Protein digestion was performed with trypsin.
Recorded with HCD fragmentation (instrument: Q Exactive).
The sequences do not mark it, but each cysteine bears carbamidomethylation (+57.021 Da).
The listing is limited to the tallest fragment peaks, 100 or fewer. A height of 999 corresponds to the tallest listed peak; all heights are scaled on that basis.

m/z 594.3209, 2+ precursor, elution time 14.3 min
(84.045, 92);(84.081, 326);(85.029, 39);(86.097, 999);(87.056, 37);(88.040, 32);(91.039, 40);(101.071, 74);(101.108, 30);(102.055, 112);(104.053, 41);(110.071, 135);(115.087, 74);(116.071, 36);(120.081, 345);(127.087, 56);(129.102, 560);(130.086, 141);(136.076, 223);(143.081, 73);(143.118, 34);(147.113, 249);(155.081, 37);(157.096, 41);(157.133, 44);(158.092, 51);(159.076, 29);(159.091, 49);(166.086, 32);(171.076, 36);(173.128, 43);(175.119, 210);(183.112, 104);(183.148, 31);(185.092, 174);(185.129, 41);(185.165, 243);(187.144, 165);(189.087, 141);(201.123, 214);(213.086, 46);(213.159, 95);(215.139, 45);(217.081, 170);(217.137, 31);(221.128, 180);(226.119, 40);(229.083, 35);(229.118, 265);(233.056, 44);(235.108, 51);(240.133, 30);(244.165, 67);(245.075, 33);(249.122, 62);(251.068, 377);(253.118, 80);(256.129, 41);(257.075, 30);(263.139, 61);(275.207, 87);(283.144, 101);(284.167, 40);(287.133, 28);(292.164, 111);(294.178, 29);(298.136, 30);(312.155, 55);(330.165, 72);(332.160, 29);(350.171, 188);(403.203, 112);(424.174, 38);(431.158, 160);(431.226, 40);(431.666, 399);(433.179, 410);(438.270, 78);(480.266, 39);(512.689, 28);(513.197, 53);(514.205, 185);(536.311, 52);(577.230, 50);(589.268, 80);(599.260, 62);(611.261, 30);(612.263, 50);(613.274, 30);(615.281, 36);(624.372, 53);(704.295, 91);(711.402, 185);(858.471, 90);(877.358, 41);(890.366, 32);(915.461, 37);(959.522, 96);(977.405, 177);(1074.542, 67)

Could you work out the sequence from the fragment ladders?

Given a precursor m/z of 594.3209 and a charge of 2+, the neutral mass equals 1186.627 Da.

Series: y; read from: C-terminus; start: water plus a proton (19.018):
y1 147.113: +128.095 = K
y2 275.207: +128.094 = K
y3 438.270: +163.063 = Y
y5 624.372: +186.102 = a gap consistent with S + V
y6 711.402: +87.030 = S
y7 858.471: +147.069 = F
y8 959.522: +101.051 = T
y9 1074.542: +115.020 = D
From the last y ion to the intact peptide (MH+): 113.09 = L/I

b ions read from the N-terminal end; the starting point is a proton (1.007):
b2 229.118: +228.111 = a gap consistent with D + L/I, or E + V, or M + P
b3 330.165: +101.047 = T

These singly charged ions give only part of the sequence: LDTFS<186.102>YKK. Mass does not tell L from I, so L stands for either.

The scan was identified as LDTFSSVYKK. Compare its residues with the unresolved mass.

SV accounts for the 186.102 gap (calc. 186.100).
The whole peptide comes to 1186.623 Da, against 1186.627 measured.

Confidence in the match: 0.99
Explained peaks:
immonium L/I	86.097
y1-H2O	129.102
immonium F	120.081
immonium K-NH3	84.081
b2	229.118
y1	147.113
immonium Y	136.076
a2	201.123
internal-SVY	350.171
y6	711.402
y1-NH3	130.086
y8	959.522
y7	858.471
y2	275.207
y3	438.270
b3	330.165
y9	1074.542
b3-H2O	312.155
y5	624.372
y8++	480.266
immonium D	88.040
immonium K	101.108
internal-SVY-H2O	332.160